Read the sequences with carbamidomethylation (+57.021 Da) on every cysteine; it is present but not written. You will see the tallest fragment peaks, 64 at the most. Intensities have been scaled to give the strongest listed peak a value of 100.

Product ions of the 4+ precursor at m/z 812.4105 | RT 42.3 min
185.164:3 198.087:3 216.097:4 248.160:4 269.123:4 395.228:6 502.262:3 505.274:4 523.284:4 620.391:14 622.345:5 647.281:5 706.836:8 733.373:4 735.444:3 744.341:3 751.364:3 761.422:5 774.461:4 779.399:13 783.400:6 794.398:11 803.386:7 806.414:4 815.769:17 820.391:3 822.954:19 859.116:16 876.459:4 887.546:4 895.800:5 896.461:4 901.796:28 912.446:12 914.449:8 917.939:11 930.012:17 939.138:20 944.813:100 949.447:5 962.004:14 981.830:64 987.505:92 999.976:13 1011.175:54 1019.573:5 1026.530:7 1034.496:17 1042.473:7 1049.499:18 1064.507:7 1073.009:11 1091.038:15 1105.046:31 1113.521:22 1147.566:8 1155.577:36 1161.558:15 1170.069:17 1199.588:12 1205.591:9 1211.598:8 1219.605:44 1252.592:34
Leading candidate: GGTAQEEESLRDDLTPYREPPAVLVQFTK (very likely, 90%)
Cleavages seen: 12 of 28
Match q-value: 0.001
Source protein: Uncharacterized protein (PPAR00522_LOCUS8131, A0A7S0YED7)
Location: 22-50
Precursor neutral mass: 3245.613 Da
Order taken from the database: G1-T3, S9-D13, L14-T15, P16-V23, T28-K29
What each peak is:
- 198.087: b(3)-H2O+
- 216.097: b(3)+
- 248.160: y(2)+
- 269.123: b(4)-H2O+
- 395.228: y(3)+
- 505.274: y(4)-H2O+
- 523.284: y(4)+
- 622.345: y(5)+
- 735.444: y(6)+
- 815.769: y(21)+++
- 822.954: y(14)++
- 887.546: y(8)-H2O+
- 901.796: y(23)+++
- 930.012: y(16)++
- 944.813: y(24)+++
- 987.505: y(25)+++
- 1011.175: y(26)+++

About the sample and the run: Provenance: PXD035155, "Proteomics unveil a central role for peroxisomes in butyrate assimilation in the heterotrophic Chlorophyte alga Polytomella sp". organism=Polytomella sp. SAG 198.80. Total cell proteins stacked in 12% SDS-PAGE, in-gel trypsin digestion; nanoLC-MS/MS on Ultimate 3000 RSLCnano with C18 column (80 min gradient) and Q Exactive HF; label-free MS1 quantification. Sample details: strain: SAG 198.80; material: cells; medium: HBP medium with butyrate (1 gC/L); time: exponential growth phase. Enzymatic digestion was performed using trypsin. MS/MS acquired on Q Exactive HF.